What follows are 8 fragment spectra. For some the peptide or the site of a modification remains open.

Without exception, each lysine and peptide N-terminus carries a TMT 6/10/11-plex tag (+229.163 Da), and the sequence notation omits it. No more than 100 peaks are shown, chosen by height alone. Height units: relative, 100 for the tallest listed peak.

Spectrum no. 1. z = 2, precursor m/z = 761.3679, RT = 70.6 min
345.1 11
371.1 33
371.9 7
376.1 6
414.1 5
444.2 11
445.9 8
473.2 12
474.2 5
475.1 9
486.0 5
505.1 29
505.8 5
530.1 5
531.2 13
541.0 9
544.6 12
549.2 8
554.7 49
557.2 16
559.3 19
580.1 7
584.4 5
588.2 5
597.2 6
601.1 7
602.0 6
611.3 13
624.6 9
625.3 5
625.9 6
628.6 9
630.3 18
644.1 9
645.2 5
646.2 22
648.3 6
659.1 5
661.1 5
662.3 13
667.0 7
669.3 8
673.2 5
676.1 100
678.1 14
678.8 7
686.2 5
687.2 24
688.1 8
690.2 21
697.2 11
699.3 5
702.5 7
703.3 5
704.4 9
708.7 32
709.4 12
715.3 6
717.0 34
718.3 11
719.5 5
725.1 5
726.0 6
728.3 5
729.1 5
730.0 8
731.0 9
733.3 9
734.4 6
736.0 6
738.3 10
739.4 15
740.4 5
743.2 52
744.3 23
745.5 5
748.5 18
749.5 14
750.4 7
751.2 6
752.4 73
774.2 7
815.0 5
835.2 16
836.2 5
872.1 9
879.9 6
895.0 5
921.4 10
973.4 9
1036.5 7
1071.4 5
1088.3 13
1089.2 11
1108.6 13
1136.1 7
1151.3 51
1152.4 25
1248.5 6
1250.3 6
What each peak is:
* 371.1 = y4
* 486.0 = y5 +D
* 601.1 = y6 +D
* 835.2 = y8 +SF
* 588.2 = b4
* 687.2 = b5 +V
* 774.2 = b6 +S
* 921.4 = b7 +F
* 1036.5 = b8 +D
* 1151.3 = b9 +D
* 1248.5 = b10 +P
* 1088.3 = y11-H2O
* 669.3 = b5-H2O
* 752.4 = p-H2O++
* 371.9 = y4 iso1
* 688.1 = b5 iso1
* 836.2 = y8 iso1
* 1089.2 = y11-H2O iso1
* 1152.4 = b9 iso1
Match: GEATVSFDDPPSA
Probability: 99%
Could also be: none
Modifications: only the fixed ones

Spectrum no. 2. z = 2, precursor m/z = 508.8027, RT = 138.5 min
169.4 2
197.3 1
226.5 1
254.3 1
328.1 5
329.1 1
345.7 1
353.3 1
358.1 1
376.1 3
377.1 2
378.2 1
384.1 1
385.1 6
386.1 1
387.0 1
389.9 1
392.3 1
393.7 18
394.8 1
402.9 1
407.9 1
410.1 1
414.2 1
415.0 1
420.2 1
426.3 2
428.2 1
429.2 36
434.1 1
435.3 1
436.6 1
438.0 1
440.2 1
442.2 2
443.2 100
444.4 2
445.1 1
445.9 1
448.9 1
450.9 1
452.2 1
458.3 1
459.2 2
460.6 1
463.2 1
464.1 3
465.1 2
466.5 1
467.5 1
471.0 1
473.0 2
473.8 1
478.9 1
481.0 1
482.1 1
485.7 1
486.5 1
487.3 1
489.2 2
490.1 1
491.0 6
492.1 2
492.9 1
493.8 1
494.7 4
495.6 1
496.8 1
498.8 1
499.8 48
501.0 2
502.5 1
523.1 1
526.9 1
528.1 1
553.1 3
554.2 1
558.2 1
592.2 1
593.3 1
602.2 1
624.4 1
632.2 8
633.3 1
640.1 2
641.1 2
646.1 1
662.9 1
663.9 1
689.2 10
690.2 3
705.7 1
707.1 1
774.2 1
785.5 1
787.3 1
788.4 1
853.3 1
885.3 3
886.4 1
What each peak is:
* 328.1 = y3 +PVL
* 385.1 = y4 +G
* 553.1 = y6 +PA
* 464.1 = b2 +FS
* 632.2 = b4 +PA
* 689.2 = b5 +G
* 885.3 = b7 +PV
* 499.8 = p-H2O++
* 386.1 = y4 iso1
* 554.2 = y6 iso1
* 633.3 = b4 iso1
* 690.2 = b5 iso1
* 886.4 = b7 iso1
Match: FSPAGPVL
Probability: 98%
Could also be: none
Modifications: only the fixed ones | Protein's organism: Homo sapiens

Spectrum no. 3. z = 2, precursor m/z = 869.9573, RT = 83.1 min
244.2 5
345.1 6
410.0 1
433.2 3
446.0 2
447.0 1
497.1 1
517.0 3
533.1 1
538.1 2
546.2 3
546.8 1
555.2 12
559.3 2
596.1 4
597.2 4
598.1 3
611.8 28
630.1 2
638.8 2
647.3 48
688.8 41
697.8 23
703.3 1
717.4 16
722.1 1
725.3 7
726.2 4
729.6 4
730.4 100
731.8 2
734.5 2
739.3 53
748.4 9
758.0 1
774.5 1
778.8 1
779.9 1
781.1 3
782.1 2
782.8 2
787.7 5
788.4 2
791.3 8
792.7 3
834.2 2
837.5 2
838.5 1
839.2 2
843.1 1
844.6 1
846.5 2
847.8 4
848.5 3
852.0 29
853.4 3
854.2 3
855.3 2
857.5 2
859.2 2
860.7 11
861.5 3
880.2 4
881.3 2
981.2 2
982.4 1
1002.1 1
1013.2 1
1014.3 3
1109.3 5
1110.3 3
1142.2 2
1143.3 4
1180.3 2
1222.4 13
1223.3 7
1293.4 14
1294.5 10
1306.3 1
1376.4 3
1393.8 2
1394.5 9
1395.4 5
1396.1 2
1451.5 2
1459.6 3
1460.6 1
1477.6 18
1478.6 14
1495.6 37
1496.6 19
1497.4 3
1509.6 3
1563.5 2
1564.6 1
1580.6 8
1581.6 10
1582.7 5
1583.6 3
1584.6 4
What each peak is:
* 345.1 = y3 +TPQ
* 517.0 = y5 +AT
* 538.1 = b3 +GHN
* 781.1 = b5 +GW
* 880.2 = b6 +V
* 981.2 = b7 +T
* 1109.3 = b8 +Q
* 555.2 = b8++
* 1222.4 = b9 +I
* 611.8 = b9++
* 1293.4 = b10 +A
* 647.3 = b10++
* 1394.5 = b11 +T
* 697.8 = b11++
* 1495.6 = b12 +T
* 748.4 = b12++
* 1376.4 = b11-H2O
* 688.8 = b11-H2O++
* 1477.6 = b12-H2O
* 739.3 = b12-H2O++
* 860.7 = p-H2O++
* 782.1 = b5 iso1
* 881.3 = b6 iso1
* 982.4 = b7 iso1
* 1110.3 = b8 iso1
* 1223.3 = b9 iso1
* 1294.5 = b10 iso1
* 1395.4 = b11 iso1
* 1496.6 = b12 iso1
Match: GHNGWVTQIATTPQ
Probability: 99%
Could also be: none
Modifications: only the fixed ones | Protein's organism: Homo sapiens

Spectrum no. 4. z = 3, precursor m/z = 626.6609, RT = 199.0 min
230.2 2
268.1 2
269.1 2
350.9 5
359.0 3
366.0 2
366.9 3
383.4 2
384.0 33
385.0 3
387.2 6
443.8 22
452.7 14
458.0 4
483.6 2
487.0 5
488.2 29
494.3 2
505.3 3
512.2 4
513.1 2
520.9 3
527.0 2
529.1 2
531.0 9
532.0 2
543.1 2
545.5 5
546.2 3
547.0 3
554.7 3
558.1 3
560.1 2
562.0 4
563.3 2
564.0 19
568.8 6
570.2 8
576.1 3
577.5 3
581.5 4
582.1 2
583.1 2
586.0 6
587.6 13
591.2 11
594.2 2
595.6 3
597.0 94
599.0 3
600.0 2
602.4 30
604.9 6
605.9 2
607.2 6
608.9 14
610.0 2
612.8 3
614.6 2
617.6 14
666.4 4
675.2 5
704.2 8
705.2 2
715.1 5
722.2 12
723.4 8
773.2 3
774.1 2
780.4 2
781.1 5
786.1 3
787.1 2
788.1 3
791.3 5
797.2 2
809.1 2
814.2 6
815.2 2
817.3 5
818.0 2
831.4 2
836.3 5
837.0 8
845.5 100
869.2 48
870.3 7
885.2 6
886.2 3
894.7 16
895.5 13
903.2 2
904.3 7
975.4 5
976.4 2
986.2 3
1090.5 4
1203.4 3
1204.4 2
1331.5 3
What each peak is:
* 675.2 = y6
* 488.2 = b7++
* 1090.5 = b8 +D
* 602.4 = b9++ +L
* 845.5 = b13++
* 894.7 = b14++ +V
Match: VFEVSLADLQNDEVA
Probability: 90%
Could also be: none
Modifications: only the fixed ones | Protein's organism: Homo sapiens

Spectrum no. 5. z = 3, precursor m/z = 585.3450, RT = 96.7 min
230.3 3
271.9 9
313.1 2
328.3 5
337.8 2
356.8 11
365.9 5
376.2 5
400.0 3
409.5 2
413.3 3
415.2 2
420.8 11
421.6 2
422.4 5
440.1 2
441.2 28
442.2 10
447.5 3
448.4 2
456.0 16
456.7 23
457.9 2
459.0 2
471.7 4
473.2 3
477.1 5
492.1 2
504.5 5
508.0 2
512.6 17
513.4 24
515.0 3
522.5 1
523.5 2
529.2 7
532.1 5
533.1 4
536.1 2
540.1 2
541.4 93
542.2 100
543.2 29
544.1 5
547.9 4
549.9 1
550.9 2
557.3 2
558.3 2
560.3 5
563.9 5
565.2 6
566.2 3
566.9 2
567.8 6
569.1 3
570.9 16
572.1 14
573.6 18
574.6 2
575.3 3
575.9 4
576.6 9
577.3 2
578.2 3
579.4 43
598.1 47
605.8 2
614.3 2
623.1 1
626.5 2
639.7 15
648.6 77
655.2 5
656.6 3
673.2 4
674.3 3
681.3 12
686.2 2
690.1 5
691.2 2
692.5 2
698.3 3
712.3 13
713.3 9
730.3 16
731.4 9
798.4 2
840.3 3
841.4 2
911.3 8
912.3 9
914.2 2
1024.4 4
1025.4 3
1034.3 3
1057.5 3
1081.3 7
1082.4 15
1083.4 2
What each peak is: no ion series assigned
Match: no confident match

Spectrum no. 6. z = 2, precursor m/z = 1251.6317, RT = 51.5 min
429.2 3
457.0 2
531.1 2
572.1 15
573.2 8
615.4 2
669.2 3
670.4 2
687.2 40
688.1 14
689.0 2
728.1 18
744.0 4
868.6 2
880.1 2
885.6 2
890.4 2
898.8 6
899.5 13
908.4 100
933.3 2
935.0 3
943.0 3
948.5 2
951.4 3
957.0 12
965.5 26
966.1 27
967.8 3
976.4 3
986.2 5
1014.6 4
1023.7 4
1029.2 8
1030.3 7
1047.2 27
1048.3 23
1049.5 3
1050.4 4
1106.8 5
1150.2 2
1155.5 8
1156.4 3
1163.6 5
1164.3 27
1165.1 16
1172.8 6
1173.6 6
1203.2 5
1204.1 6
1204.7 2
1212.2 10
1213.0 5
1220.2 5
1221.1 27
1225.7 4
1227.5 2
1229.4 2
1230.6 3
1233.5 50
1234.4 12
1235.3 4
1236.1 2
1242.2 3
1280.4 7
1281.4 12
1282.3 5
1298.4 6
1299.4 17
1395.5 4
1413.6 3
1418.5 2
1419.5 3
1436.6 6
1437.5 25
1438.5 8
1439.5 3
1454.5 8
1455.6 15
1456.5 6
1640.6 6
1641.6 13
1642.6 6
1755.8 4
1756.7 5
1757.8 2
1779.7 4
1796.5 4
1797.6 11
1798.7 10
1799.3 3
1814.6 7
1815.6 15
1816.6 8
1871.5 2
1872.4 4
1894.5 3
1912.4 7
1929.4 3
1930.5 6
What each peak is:
* 531.1 = y5
* 951.4 = y9
* 1298.4 = y12 +PYS
* 1454.5 = y13 +R
* 728.1 = y13++
* 1814.6 = y17
* 908.4 = y17++
* 965.5 = y18++ +D
* 457.0 = b2 +NI
* 572.1 = b3 +D
* 687.2 = b4 +D
* 744.0 = b5 +G
* 1047.2 = b8 +TSD
* 1203.2 = b9 +R
* 1164.3 = b20++
* 933.3 = y9-H2O
* 1280.4 = y12-H2O
* 1281.4 = y12-NH3
* 1436.6 = y13-H2O
* 1437.5 = y13-NH3
* 1797.6 = y17-NH3
* 669.2 = b4-H2O
* 1029.2 = b8-H2O
* 429.2 = a2
* 688.1 = b4 iso1
* 1438.5 = y13-NH3 iso1
* 1798.7 = y17-NH3 iso1
Match: NIDDGTSDRPYSHALVAGIDR at M+1
Probability: 99%
Could also be: none
Modifications: only the fixed ones | Protein's organism: Homo sapiens

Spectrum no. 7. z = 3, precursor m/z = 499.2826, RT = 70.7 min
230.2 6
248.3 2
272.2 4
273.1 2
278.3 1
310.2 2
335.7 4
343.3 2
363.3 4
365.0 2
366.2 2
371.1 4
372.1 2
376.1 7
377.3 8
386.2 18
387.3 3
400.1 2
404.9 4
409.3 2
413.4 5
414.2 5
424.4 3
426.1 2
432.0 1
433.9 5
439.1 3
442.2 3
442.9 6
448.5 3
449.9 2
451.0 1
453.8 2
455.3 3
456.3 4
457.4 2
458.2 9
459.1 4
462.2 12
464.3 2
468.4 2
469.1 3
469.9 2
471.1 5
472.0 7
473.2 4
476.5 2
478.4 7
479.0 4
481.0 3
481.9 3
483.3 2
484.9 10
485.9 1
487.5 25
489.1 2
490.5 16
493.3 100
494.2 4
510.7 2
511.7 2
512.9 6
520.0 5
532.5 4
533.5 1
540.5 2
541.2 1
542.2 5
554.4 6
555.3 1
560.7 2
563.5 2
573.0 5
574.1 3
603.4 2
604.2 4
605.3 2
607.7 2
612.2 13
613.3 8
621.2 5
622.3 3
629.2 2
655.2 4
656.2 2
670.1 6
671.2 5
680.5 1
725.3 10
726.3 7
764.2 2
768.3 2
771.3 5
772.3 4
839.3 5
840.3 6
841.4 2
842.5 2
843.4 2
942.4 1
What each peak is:
* 371.1 = y3 +VPR
* 771.3 = y7
* 386.2 = y7++
* 471.1 = y9++ +GL
* 458.2 = b2 +DI
* 612.2 = b4 +PG
* 725.3 = b5 +L
* 377.3 = y7-H2O++
* 462.2 = b7++ or y9-H2O++
* 493.3 = p-H2O+++
Match: DIPGLTD[-18.0106]TTVPR
Probability: 65%
Could also be: DIPGLT[-18.0106]DTTVPR, 20%
The doubt is over which residue is modified.
Protein's organism: Homo sapiens

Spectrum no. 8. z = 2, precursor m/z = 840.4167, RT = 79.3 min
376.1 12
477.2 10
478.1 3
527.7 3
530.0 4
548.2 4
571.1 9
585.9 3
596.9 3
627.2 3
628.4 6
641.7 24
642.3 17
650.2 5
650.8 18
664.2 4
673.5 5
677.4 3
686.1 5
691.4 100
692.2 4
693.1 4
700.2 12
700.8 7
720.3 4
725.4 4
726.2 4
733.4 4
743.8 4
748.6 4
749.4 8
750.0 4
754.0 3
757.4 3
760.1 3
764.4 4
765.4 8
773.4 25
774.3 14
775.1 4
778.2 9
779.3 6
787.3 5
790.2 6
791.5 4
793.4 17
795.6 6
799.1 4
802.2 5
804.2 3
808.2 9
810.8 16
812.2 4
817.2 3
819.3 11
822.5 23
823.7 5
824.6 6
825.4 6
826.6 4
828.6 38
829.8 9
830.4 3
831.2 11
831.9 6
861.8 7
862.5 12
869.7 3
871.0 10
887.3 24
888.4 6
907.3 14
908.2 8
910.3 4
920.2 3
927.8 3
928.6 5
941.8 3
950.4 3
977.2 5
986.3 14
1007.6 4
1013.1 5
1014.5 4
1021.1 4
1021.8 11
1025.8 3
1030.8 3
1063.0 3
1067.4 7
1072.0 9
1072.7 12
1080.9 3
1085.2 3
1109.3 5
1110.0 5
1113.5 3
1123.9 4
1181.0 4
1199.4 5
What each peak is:
* 793.4 = y7
* 907.3 = y8 +N
* 571.1 = b3 +NQV
* 642.3 = b4 +A
* 773.4 = b5 +M
* 887.3 = b6 +N
* 1199.4 = b9 +PTN
* 1067.4 = b8-H2O
* 831.2 = p-H2O++
* 774.3 = b5 iso1
* 888.4 = b6 iso1
* 908.2 = y8 iso1
Match: NQVAMNPTNTVFD
Probability: 65%
Could also be: none

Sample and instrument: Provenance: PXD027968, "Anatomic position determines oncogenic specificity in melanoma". Biological source: Homo sapiens. Conditions of this sample: strain: WM3918; material: melanoma cells; genotype: CRKL overexpression; extract: anti-V5 immunoprecipitation; multiplexed groups: V5-tagged CRKL bait (6 replicates) and untagged CRKL control (5 replicates). Protease for the digest: trypsin. Spectra were acquired by CID fragmentation; the instrument was Orbitrap Fusion Lumos. Expect fragment mass errors of up to 0.5 m/z.